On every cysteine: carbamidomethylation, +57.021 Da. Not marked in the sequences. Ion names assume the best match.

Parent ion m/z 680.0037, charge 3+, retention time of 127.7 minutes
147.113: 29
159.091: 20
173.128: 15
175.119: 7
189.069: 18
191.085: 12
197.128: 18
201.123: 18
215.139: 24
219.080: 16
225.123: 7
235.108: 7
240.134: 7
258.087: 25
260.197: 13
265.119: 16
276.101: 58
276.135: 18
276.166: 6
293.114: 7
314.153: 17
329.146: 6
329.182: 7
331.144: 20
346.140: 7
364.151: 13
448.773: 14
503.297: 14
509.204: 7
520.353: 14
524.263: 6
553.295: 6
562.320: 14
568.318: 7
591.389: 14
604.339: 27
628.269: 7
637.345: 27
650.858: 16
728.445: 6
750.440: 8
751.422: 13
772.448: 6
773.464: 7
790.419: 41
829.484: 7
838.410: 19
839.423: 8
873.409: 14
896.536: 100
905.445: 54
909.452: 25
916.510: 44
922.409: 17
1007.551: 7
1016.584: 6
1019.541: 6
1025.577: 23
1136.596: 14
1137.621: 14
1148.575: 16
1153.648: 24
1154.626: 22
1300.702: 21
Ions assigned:
- y1 +K, 147.113
- y2 +I, 260.197
- y4 +FL, 520.353
- y5 +A, 591.389
- y6 +H, 728.445
- y8 +PA, 896.536
- y8 2+, 448.773
- y9 +E, 1025.577
- y10 +Q, 1153.648
- y11 +F, 1300.702
- y11 2+, 650.858
- b2 +MG, 189.069
- b3 +S, 276.101
- y10-H2O 2+, 568.318
- b3-H2O, 258.087
- internal PAHAF, 524.263
- internal PAHAFL, 637.345
Peptide: MGSMMSLFQEPAHAFLIK - confident, 99%
Monoisotopic mass: 2036.9886 Da | Cleavages seen: 11 of 17 | Source protein: Cysteine--tRNA ligase (cysS, Q6MKR7) | Protein positions: 403-420 | Neutral mass: 2036.989 Da | Residues whose order the peaks leave open: M1-G2, M4-L7, P11-A12, F15-L16
Likely co-fragmented peptide: EYAYYAQEIDWTNLTR/3 at m/z 679.32, with y1 175.119, y2 276.166, b2 293.114, b3 364.151, y4 503.297, y5 604.339, y6 790.419, y7 905.445

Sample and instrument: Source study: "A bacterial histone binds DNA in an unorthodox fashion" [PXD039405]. Sample details: organism: Bdellovibrio bacteriovorus; material: cells; extract: whole cell extract; method: Q Exactive, HCD, 120 min gradient. Digest: trypsin. Ion dissociation was performed by HCD.